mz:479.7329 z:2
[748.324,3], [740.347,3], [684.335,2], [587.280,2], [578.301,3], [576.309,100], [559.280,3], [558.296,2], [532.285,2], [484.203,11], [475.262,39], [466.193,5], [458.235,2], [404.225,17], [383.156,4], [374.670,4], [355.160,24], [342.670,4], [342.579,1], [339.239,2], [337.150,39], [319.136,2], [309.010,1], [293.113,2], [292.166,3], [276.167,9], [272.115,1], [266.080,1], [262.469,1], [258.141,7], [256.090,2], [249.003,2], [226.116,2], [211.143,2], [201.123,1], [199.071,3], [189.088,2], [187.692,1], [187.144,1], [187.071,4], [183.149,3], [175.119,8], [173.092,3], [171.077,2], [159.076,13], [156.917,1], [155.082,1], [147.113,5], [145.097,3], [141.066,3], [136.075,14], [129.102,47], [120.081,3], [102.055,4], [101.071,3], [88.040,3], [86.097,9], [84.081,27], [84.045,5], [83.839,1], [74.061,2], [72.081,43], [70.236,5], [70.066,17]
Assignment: [-17.0265]-QDGVTAQTR - 0.99
Elemental formula: C38H63N13O16
Monoisotopic mass: 957.4516 Da
Mass error: -0.3 ppm
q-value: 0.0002
Precursor neutral mass: 957.451 Da
Marked peaks:
175.12 → y1
276.17 → y2
404.23 → y3
475.26 → y4
576.31 → y5
383.16 → b4
484.20 → b5
458.24 → y4-NH3
558.30 → y5-H2O
559.28 → y5-NH3
266.08 → b3-H2O
466.19 → b5-H2O
84.05 → a1
199.07 → a2
256.09 → a3
355.16 → a4
145.10 → internal TA-CO
155.08 → internal TA-H2O
173.09 → internal TA
201.12 → internal VT
72.08 → Imm-V
74.06 → Imm-T
88.04 → Imm-D
101.07 → Imm-Q

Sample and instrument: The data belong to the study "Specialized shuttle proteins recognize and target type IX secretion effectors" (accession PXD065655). The sample was sourced from Flavobacterium johnsoniae. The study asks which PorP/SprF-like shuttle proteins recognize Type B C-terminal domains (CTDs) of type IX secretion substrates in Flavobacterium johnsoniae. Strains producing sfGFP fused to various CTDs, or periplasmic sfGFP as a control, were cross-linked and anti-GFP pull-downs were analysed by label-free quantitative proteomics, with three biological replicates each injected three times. Proteolytic enzyme: trypsin. Mass spectrometer: Q Exactive Plus. Fragments with a clear isotope pattern were recalculated as singly charged ions.